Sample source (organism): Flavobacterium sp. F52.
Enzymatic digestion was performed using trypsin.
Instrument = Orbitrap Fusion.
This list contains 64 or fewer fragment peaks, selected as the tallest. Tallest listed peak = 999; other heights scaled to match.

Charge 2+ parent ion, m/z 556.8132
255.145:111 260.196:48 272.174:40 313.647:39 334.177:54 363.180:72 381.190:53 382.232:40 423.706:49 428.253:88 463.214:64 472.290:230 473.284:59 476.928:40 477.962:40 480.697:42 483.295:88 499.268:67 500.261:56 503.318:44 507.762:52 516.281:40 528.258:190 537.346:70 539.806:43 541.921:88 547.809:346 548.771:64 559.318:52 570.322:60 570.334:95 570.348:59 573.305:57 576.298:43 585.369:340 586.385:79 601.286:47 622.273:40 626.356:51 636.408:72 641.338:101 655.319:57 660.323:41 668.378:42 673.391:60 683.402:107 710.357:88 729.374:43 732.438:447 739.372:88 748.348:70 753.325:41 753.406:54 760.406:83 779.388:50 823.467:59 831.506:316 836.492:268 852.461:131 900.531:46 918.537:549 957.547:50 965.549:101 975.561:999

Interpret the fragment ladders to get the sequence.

The uncharged mass of the precursor at m/z 556.8132 (2+) is 1111.612 Da.

From a start of water plus a proton (19.018), the y ions read from the C-terminal end:
y2 272.174: +253.156 = a gap that fits P + R (order open)
y4 472.290: +200.116 = a gap that fits L/I + S, or T + V (order open)
y5 585.369: +113.079 = L/I
y6 732.438: +147.069 = F
y7 831.506: +99.068 = V
y8 918.537: +87.031 = S
y9 975.561: +57.024 = G
From the final y ion to the full peptide (MH+): 137.06 = H

Take a proton (1.007) as the start and read the b series from the N-terminus:
b? 381.190: +380.183 = residues not identified by this step
b? 528.258: +147.068 = F
b? 641.338: +113.080 = L/I

Putting the steps together: HGSVFL<gap 200.116><gap 253.156>. This is not a full sequence. L stands for leucine or isoleucine, which have the same mass.

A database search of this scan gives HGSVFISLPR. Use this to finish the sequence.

200.116 = SL (calculated 200.116)
253.156 = PR (calculated 253.154)
Whole peptide: calculated 1111.614 Da, measured 1111.612.

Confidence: very high
Interpreted peaks: 272.174 (y(2)), 472.290 (y(4)), 585.369 (y(5)), 732.438 (y(6)), 831.506 (y(7)), 918.537 (y(8)), 975.561 (y(9)), 381.190 (b(4)), 528.258 (b(5)), 641.338 (b(6)), 255.145 (y(2)-NH3), 900.531 (y(8)-H2O), 957.547 (y(9)-H2O), 363.180 (b(4)-H2O), 710.357 (b(7)-H2O), 500.261 (a(5)), 547.809 (prec-H2O^2), 334.177 (internal SVF)